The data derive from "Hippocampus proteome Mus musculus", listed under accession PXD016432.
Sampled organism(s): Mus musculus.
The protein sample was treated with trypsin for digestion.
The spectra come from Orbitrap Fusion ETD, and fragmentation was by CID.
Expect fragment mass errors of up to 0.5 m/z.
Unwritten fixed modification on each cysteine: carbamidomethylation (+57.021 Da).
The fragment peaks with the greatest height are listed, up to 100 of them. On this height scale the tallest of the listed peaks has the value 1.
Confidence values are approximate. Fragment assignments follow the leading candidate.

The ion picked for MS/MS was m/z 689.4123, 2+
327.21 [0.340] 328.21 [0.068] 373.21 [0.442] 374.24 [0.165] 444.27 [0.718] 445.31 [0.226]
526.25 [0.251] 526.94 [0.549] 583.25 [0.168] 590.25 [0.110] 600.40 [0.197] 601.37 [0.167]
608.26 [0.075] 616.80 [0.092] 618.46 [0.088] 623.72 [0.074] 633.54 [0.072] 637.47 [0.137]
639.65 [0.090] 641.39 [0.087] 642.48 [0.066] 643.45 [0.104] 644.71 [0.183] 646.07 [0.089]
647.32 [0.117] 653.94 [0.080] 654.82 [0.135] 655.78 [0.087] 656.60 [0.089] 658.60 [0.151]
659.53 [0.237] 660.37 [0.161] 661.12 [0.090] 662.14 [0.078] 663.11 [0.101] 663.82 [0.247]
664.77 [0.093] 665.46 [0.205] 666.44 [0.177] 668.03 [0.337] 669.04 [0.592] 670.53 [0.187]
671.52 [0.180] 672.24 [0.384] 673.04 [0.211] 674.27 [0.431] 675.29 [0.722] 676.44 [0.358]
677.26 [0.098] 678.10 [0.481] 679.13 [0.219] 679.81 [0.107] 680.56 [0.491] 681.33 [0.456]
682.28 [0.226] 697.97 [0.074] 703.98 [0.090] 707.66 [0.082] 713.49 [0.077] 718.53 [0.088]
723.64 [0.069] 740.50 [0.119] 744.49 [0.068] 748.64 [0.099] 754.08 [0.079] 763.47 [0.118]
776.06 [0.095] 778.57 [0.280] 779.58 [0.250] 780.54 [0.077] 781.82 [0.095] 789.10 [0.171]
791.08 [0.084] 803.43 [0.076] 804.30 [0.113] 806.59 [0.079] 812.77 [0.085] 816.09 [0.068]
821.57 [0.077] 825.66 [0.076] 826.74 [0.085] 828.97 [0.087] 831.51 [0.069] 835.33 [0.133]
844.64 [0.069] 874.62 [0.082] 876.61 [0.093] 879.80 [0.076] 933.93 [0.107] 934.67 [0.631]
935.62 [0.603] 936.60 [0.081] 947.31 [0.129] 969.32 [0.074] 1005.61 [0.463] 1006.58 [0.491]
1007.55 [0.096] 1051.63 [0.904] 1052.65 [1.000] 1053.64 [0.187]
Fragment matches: b3 327.21 | y3 373.21 | y4 444.27 | y4 isotope 445.31 | y6 600.40 | y12^2+ 639.65 | b6 665.46 | prec-H2O^2+ 680.56 | y7 713.49 | b7 778.57 | b9 934.67 | b10 1005.61 | y10 1051.63
Candidates: {"(+43.01)-GLIPQLIGVAPEK": "high"}
Mods: carbamylation on the N-terminus; Formula: C63H108N16O18; Monoisotopic mass: 1376.8028 Da; Share of listed intensity explained: 25%; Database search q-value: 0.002; Order not fixed by the main ion series: P4-L6, G8-V9, P11-K13